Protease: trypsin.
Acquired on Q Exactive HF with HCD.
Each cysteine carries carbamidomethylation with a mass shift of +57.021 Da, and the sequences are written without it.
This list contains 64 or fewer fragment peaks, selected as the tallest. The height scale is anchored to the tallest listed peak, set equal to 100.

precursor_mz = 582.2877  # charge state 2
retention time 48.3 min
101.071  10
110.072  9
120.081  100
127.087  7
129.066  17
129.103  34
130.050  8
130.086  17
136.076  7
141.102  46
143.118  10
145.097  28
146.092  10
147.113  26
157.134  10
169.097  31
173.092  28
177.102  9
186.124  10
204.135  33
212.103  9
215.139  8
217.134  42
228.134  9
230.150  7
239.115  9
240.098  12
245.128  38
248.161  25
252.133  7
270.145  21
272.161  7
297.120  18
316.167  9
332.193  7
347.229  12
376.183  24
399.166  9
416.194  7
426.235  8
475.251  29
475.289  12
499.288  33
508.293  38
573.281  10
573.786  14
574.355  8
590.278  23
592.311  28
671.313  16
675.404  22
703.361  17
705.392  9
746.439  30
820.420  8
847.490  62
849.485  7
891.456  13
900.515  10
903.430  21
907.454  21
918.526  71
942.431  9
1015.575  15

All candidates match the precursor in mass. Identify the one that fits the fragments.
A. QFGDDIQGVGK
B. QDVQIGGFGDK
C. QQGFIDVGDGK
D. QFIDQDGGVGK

C, sequence QQGFIDVGDGK. Matched b and y ions by option: 2 for A, 1 for B, 7 for C and 2 for D.

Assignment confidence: 99%
Fragment annotation: 120.081: F immonium | 129.103: y1-H2O | 204.135: y2 | 475.251: y5 | 147.113: y1 | 376.183: y4 | 590.278: y6 | 907.454: y9 | 297.120: b3-NH3 | 703.361: y7 | 130.086: y1-NH3 | 671.313: b6-H2O | 573.786: precursor-H2O++ iso1 | 240.098: b2-NH3 | 573.281: precursor-H2O++ | 101.071: a1 | 186.124: y2-H2O | 239.115: b2-H2O | 942.431: b9-H2O
Probable second peptide in the scan: FPATATVQVTK (2+, m/z 581.82): 245.128: b2 | 248.161: y2 | 316.167: b3 | 347.229: y3 | 475.289: y4 | 574.355: y5 | 675.404: y6 | 746.439: y7 | 847.490: y8 | 918.526: y9 | 1015.575: y10